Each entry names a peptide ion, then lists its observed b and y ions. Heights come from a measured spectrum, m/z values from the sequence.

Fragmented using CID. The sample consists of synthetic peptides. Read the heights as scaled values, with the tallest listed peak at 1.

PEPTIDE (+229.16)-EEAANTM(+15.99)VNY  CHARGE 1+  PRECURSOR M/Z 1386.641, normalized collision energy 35
1. (1028.4353, 1.00) = y9+
2. (1091.5240, 0.55) = b8+
3. (744.3726, 0.52) = b5+
4. (845.4202, 0.51) = b6+
5. (630.3297, 0.40) = b4+
6. (992.4556, 0.40) = b7+
7. (488.2554, 0.33) = b2+
8. (559.2925, 0.31) = b3+
9. (1205.5670, 0.27) = b9+
10. (828.3557, 0.10) = y7+
11. (757.3185, 0.01) = y6+

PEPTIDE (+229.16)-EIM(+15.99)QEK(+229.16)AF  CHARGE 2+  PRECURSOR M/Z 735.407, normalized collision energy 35
1. (652.8679, 1.00) = b7++
2. (617.3493, 0.47) = b6++
3. (594.3813, 0.45) = y3+
4. (359.2128, 0.40) = b1+
5. (472.2969, 0.36) = b2+
6. (876.4334, 0.20) = b5+
7. (851.4824, 0.18) = y5+
8. (1111.6019, 0.16) = y7+
9. (998.5178, 0.15) = y6+
10. (723.4238, 0.10) = y4+
11. (619.3323, 0.09) = b3+
12. (747.3909, 0.04) = b4+
13. (556.3046, 0.03) = y7++
14. (1233.6913, 0.02) = b6+
15. (499.7625, 0.01) = y6++

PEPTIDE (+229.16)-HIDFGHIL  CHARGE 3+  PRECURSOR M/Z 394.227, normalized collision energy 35
1. (468.7481, 1.00) = b6++
2. (298.1737, 0.21) = b3++
3. (367.2291, 0.17) = b1+
4. (351.1845, 0.13) = y6++
5. (586.3348, 0.08) = y5+
6. (701.3617, 0.06) = y6+
7. (245.1860, 0.05) = y2+
8. (525.2901, 0.05) = b7++
9. (595.3401, 0.04) = b3+
10. (799.4300, 0.04) = b5+
11. (407.7265, 0.03) = y7++
12. (439.2664, 0.02) = y4+
13. (240.6602, 0.01) = b2++
14. (371.7079, 0.01) = b4++

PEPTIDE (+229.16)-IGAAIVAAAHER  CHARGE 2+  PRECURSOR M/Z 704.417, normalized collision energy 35
1. (655.4340, 1.00) = b5+
2. (1065.5800, 0.56) = y11+
3. (617.3613, 0.26) = b11++
4. (542.3500, 0.24) = b4+
5. (754.5024, 0.24) = b6+
6. (654.3318, 0.21) = y6+
7. (1233.7153, 0.21) = b11+
8. (343.2543, 0.20) = b1+
9. (967.6138, 0.20) = b9+
10. (753.4002, 0.18) = y7+
11. (471.3128, 0.17) = b3+
12. (937.5214, 0.17) = y9+
13. (866.4843, 0.14) = y8+
14. (825.5396, 0.13) = b7+
15. (896.5767, 0.11) = b8+
16. (1008.5585, 0.11) = y10+
17. (400.2757, 0.09) = b2+
18. (552.8400, 0.08) = b10++
19. (583.2947, 0.06) = y5+
20. (512.2576, 0.05) = y4+
21. (1104.6727, 0.04) = b10+
22. (441.2205, 0.03) = y3+
23. (504.7829, 0.03) = y10++
24. (304.1616, 0.02) = y2+
25. (377.2037, 0.01) = y7++
26. (433.7458, 0.01) = y8++

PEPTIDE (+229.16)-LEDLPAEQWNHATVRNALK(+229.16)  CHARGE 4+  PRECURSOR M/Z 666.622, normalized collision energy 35
1. (769.9413, 1.00) = y11++
2. (700.4079, 0.83) = b4+
3. (619.8802, 0.80) = y9++
4. (587.3238, 0.72) = b3+
5. (551.3507, 0.55) = y8++
6. (833.9706, 0.41) = y12++
7. (693.0550, 0.38) = y16+++
8. (655.3603, 0.35) = y15+++
9. (676.9016, 0.35) = y10++
10. (868.4977, 0.30) = b6+
11. (376.2757, 0.28) = y1+
12. (898.4919, 0.25) = y13++
13. (997.5403, 0.24) = b7+
14. (515.8322, 0.23) = y7++
15. (725.7097, 0.20) = b17+++
16. (1125.5989, 0.19) = b8+
17. (702.0306, 0.18) = b16+++
18. (489.3598, 0.17) = y2+
19. (599.3303, 0.17) = y13+++
20. (982.5368, 0.16) = y15++
21. (623.0094, 0.15) = y14+++
22. (817.4122, 0.15) = b12++
23. (413.5892, 0.14) = y9+++
24. (556.3162, 0.14) = y12+++
25. (934.0104, 0.12) = y14++
26. (513.6299, 0.11) = y11+++
27. (560.3969, 0.11) = y3+
28. (781.8937, 0.11) = b11++
29. (472.2969, 0.10) = b2+
30. (797.4606, 0.10) = b5+
31. (830.5410, 0.10) = y5+
32. (674.4398, 0.09) = y4+
33. (763.4044, 0.09) = b18+++
34. (917.4703, 0.08) = b14++
35. (415.7741, 0.07) = y5++
36. (451.6035, 0.07) = y10+++
37. (774.4115, 0.07) = y18+++
38. (867.9361, 0.07) = b13++
39. (343.2543, 0.06) = b1+
40. (465.3083, 0.06) = y6++
41. (731.3973, 0.06) = y17+++
42. (1030.6571, 0.05) = y7+
43. (929.6094, 0.04) = y6+
44. (1425.7212, 0.03) = b10+
45. (344.2239, 0.02) = y7+++
46. (367.9029, 0.02) = y8+++
47. (1039.0789, 0.02) = y16++
48. (1311.6782, 0.02) = b9+
49. (310.5413, 0.01) = y6+++
50. (1101.6942, 0.01) = y8+